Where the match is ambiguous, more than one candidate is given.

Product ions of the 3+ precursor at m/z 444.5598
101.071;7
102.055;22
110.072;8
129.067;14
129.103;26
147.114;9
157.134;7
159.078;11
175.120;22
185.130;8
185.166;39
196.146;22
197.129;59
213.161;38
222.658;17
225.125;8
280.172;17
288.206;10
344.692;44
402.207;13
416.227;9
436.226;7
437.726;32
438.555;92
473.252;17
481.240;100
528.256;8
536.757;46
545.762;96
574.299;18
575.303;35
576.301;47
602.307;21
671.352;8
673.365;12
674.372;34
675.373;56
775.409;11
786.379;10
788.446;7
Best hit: QIESADEDRLR - high, 99%
Modifications: none | Calculated monoisotopic mass: 1330.6477 Da | Precursor mass error: +7.4 ppm | Bonds covered: 10 of 10 | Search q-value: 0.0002 | Protein match: XRE family transcriptional regulator (C3Y92_15735, A0A4P6I3W7) | Observed mass: 1330.658 Da | Residues whose order the peaks leave open: none
Assigned peaks:
  175.120 y1
  288.206 y2
  222.658 y3^2
  280.172 y4^2
  344.692 y5^2
  402.207 y6^2
  437.726 y7^2
  481.240 y8^2
  545.762 y9^2
  602.307 y10^2
  671.352 y5-17
  786.379 y6-17
  536.757 y9-18^2
  225.125 b2-17
  101.071 a1
  438.555 p-18^3
  159.078 int SA
  102.055 E immonium

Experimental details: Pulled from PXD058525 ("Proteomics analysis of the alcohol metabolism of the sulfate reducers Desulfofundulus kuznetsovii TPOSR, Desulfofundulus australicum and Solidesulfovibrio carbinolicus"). Digestion of the proteins employed trypsin. These are HCD spectra acquired on Orbitrap Exploris 480.